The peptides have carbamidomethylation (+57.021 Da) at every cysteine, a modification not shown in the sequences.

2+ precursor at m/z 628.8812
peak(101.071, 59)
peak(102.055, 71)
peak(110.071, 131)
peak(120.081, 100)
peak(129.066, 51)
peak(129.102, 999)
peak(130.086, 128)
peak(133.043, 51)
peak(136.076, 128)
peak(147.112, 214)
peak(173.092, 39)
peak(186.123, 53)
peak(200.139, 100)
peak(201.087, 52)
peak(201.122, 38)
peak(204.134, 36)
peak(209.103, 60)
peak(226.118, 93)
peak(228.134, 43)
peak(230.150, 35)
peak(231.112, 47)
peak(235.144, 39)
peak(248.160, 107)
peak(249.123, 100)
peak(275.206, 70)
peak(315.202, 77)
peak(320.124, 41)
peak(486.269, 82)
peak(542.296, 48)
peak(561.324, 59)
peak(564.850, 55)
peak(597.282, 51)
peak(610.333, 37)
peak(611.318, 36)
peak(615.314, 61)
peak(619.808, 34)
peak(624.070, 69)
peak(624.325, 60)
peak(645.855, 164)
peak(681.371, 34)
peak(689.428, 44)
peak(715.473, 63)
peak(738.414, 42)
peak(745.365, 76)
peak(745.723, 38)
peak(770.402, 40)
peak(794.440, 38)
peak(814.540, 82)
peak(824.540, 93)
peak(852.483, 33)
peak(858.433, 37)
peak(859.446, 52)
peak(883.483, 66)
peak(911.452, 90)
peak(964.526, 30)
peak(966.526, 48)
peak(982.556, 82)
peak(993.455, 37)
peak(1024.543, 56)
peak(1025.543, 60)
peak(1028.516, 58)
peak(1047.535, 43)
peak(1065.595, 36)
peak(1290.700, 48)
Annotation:
  101.071 a2
  102.055 E immonium
  129.066 b2
  129.102 y1-H2O
  130.086 y1-NH3
  147.112 y1
  275.206 y2
  542.296 b6
  564.850 y10^2
  624.325 b7-NH3
  715.473 y6
  770.402 b8
  814.540 y7
  883.483 b9
  982.556 b10
ID: GAADKVVELVKK
Match confidence: near certain
Modified residues: none | Elemental formula: C56H101N15O17 | Theoretical neutral mass: 1255.7500 Da | Share of listed intensity explained: 41% | Cleavages seen: 7 of 11 | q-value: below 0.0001 | Precursor neutral mass: 1255.748 Da
Likely also present: EFKVECNQGKPQVNYKEAITK [z=4] - y2 248.160, y5 561.324, y7 852.483, y8 966.526, y9 1065.595, y11 1290.700

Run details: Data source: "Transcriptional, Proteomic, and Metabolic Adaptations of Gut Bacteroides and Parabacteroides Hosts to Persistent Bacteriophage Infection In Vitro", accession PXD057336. The sample was digested using trypsin. MS instrument: Orbitrap Exploris 480 | fragmentation: HCD.